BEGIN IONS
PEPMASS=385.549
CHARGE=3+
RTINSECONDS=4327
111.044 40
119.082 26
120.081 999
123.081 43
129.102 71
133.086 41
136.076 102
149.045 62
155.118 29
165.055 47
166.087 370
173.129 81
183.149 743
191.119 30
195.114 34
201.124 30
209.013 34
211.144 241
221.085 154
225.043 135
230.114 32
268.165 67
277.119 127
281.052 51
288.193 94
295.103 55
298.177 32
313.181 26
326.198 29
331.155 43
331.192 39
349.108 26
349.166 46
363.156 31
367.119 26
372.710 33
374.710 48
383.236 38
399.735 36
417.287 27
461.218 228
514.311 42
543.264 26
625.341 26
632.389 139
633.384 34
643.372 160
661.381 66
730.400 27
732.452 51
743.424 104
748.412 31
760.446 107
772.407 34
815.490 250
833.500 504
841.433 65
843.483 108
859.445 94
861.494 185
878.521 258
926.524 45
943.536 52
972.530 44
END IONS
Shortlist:
1. TQRKFSLQF, probability 0.99
Modifications: none; Formula: C53H83N15O14; Theoretical neutral mass: 1153.6244 Da; Explained intensity: 41%; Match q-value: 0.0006; Taxon: Homo sapiens; Order taken from the database: T1-Q2, R3-K4
Labelled peaks:
ion	m/z
y1	166.087
b2	230.114
b4	514.311
b5	661.381
b5++	331.192
b6	748.412
b6++	374.710
b7	861.494
y2-NH3	277.119
b5-H2O	643.372
b6-H2O	730.400
b7-H2O	843.483
b8-NH3	972.530
a5	633.384
a7	833.500
immonium F	120.081

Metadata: This sample is of Homo sapiens origin. The sample: material: primary tumor tissue (colon); clinical group: colorectal adenocarcinoma; extract: HLA class I peptides (W6/32 immunoprecipitation). Enzyme field: none; sample not digested. Acquisition instrument: Orbitrap Ascend.